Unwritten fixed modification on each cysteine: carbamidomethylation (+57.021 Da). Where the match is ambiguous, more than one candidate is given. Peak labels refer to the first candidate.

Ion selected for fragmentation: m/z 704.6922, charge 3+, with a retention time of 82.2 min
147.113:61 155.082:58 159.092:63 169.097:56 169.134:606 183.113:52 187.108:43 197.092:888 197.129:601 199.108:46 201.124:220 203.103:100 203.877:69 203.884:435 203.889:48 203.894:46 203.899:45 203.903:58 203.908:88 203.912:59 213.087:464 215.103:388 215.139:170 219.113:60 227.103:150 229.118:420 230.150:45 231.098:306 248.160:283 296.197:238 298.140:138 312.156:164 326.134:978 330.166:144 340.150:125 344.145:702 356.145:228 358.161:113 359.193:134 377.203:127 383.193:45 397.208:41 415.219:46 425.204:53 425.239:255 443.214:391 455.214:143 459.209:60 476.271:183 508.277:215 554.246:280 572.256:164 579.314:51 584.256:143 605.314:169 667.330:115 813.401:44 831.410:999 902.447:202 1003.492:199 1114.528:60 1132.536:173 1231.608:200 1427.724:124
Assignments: 147.113 (y1), 248.160 (y2), 377.203 (y3), 476.271 (y4), 605.314 (y5), 831.410 (y7), 902.447 (y8), 1003.492 (y9), 1132.536 (y10), 1231.608 (y11), 1427.724 (y13), 215.103 (b2), 344.145 (b3), 443.214 (b4), 572.256 (b5), 230.150 (y2-H2O), 359.193 (y3-H2O), 813.401 (y7-H2O), 1114.528 (y10-H2O), 197.092 (b2-H2O), 326.134 (b3-H2O), 425.204 (b4-H2O), 554.246 (b5-H2O), 667.330 (b6-H2O), 187.108 (a2), 415.219 (a4), 169.097 (internal AP), 169.134 (internal PV-CO), 197.129 (internal PV), 199.108 (internal PE-CO), 201.124 (internal EV-CO), 203.103 (internal TE-CO), 213.087 (internal TE-H2O), 227.103 (internal PE), 229.118 (internal EV), 231.098 (internal TE), 296.197 (internal PVV), 298.140 (internal APE), 312.156 (internal TEV-H2O), 330.166 (internal TEV), 340.150 (internal EVE-H2O), 356.145 (internal PEE), 358.161 (internal EVE), 425.239 (internal PVVE), 455.214 (internal PEEV), 459.209 (internal TEVE), 584.256 (internal PEEVE)
Peptide call: [+42.0106]-ATEVEIPVVETAPEEVETK - firm
Mods: acetylation on the N-terminus; Chemical formula: C92H150N20O36; Calculated mass: 2111.0522 Da; Bond coverage: 15 of 18; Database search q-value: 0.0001; Precursor neutral mass: 2111.055 Da

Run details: The proteins underwent trypsin digestion. Note that the instrument was Q Exactive.